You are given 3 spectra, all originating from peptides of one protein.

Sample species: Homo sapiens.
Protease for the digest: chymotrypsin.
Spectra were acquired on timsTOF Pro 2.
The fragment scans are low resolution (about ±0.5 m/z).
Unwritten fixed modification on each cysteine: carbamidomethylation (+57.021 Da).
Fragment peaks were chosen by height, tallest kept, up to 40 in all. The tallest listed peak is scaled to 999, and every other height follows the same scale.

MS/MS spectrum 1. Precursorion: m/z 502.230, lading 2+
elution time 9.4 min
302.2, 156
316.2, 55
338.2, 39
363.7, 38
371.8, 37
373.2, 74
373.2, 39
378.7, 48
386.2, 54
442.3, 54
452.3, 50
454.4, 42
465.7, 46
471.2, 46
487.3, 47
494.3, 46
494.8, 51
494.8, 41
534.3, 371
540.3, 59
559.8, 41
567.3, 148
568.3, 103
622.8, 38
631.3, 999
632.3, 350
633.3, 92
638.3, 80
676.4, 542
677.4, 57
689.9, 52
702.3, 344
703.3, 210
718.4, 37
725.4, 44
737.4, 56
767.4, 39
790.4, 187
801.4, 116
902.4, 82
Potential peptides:
* SDVAPPRDM(ox)	confident, 99%
Peaks accounted for:
y4 534.3
y5 +P 631.3
y5^2 316.2
y6 +A 702.3
y7 +V 801.4
b3 +SDV 302.2
b4 +A 373.2
b6 +PP 567.3
b5-H2O 452.3
a5 442.3
y5+i 632.3

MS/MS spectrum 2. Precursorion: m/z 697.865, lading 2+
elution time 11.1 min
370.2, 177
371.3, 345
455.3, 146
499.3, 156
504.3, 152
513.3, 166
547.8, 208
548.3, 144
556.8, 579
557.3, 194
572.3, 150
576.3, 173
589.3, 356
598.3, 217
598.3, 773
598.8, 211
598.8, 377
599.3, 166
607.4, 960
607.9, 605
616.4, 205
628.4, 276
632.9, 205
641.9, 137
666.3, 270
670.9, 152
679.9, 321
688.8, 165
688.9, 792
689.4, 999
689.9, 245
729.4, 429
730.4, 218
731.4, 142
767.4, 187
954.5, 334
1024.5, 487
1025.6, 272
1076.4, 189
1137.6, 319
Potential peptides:
* EKITRTPQASTY	confident, 99%
Peaks accounted for:
y3 +STY 370.2
y6 +PQA 666.3
y7 +T 767.4
y9 +TR 1024.5
y10 +I 1137.6
b3 +EKI 371.3
b5 +TR 628.4
b6 +T 729.4
b8 +PQ 954.5
b10^2 +AS 556.8
b11^2 +T 607.4
b4-NH3 455.3
p-H2O^2 688.9
b6+i 730.4

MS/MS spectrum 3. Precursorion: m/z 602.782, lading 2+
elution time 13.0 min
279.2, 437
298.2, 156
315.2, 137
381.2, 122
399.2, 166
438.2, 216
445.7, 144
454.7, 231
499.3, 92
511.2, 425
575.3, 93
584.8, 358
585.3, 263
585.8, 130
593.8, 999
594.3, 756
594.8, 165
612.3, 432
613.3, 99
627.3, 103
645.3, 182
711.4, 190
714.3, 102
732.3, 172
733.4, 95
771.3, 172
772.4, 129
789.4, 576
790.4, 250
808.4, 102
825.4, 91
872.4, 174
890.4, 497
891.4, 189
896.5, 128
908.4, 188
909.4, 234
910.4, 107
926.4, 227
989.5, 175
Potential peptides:
* QSVTGSAGHTPY	confident, 99%
Peaks accounted for:
y2 +PY 279.2
y6 645.3
y7 +S 732.3
y8 +G 789.4
y9 +T 890.4
y9^2 445.7
y10 +V 989.5
b3 +QSV 315.2
b9 825.4
b10 +T 926.4
y4-H2O 499.3
y6-H2O 627.3
y7-H2O 714.3
y8-H2O 771.3
y9-H2O 872.4
b3-NH3 298.2
b4-NH3 399.2
b9-NH3 808.4
b10-H2O 908.4
b10-NH3 909.4
p-H2O^2 593.8
y7+i 733.4
y8+i 790.4
y9+i 891.4
b10-NH3+i 910.4

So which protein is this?
Microtubule-associated protein 1B (MAP1B, P46821).